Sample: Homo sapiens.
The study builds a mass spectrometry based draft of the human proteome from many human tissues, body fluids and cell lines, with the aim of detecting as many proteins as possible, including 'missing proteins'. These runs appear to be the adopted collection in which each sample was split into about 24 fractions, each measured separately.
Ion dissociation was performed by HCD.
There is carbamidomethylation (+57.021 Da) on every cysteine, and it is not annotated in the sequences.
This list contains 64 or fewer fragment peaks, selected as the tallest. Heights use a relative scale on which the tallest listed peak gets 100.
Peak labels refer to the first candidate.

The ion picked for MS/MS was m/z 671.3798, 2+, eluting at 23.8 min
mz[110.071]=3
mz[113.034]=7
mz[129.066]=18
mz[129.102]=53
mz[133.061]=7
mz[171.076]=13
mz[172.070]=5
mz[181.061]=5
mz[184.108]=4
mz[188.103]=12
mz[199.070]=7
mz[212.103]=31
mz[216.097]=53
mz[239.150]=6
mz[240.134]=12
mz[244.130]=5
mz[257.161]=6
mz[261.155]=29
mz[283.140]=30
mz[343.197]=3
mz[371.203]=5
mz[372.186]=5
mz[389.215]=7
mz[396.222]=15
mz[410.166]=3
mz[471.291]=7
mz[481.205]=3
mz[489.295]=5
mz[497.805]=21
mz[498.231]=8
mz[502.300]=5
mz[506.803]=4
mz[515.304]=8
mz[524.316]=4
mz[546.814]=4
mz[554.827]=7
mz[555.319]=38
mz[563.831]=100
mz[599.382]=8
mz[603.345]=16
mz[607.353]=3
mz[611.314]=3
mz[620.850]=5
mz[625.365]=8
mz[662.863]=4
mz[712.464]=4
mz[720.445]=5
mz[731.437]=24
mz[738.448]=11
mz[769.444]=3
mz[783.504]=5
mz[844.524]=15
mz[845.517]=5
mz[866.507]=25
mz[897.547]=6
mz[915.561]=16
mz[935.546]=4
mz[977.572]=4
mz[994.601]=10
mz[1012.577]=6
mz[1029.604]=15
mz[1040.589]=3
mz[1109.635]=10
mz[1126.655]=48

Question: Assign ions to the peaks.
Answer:
- 133.061: y1
- 261.155: y2
- 389.215: y3
- 502.300: y4
- 603.345: y5
- 731.437: y6
- 844.524: y7
- 915.561: y8
- 1029.604: y9
- 515.304: y9²⁺
- 1126.655: y10
- 563.831: y10²⁺
- 620.850: y11²⁺
- 216.097: b2
- 498.231: b5
- 611.314: b6
- 244.130: y2-NH3
- 371.203: y3-H2O
- 372.186: y3-NH3
- 897.547: y8-H2O
- 1012.577: y9-NH3
- 1109.635: y10-NH3
- 554.827: y10-H2O²⁺
- 555.319: y10-NH3²⁺
- 199.070: b2-NH3
- 410.166: b4-NH3
- 481.205: b5-NH3
- 188.103: a2
- 662.863: parent-NH3²⁺
- 184.108: internal-NP-CO
- 212.103: internal-NP
- 257.161: internal-QK
- 283.140: internal-PNA
- 343.197: internal-TIQ
- 396.222: internal-PNAI
- 471.291: internal-KTIQ
- 524.316: internal-PNAIK
- 625.365: internal-PNAIKT

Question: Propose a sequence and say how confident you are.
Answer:
- TNPNAIKTIQKN, probability 99%

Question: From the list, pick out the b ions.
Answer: b2, b5 and b6.

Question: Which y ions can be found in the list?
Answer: y1, y2, y3, y4, y5, y6, y7, y8, y9, y10 and y11.

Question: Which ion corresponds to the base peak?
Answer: Ion: y10²⁺. m/z: 563.831. Corresponds to the last 10 residues (PNAIKTIQKN), charge 2+.

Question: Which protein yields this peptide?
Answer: Phosphoenolpyruvate carboxykinase, cytosolic [GTP] (PCK1, P35558), residues 343 to 354.